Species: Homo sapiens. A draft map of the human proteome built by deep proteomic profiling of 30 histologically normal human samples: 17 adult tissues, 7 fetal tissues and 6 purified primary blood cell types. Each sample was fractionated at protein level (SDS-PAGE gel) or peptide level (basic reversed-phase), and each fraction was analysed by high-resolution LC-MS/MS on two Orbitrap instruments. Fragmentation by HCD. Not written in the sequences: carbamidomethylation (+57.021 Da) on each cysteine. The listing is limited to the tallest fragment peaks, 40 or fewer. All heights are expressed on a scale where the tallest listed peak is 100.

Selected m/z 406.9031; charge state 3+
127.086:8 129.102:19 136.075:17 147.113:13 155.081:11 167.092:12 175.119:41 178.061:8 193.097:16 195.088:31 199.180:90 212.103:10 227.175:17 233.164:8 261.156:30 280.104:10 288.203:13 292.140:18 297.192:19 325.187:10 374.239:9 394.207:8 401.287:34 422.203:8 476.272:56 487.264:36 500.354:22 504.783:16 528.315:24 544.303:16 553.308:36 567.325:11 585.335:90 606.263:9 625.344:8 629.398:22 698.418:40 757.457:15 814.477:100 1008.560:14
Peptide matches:
1. IPGHGQEVLIR: 0.99
PTMs: none
Precursor mass error: -0.5 ppm
Protein: Myoglobin (MB, P02144)
Location: 22-32
Precursor neutral mass: 1217.687 Da
Labelled peaks:
814.477,y7
476.272,y8++
175.119,y1
553.308,y10++
401.287,y3
500.354,y4
629.398,y5
292.140,int(PGH)
504.783,y9++
544.303,y10-H2O++
757.457,y6
1008.560,y9
288.203,y2
606.263,int(PGHGQE)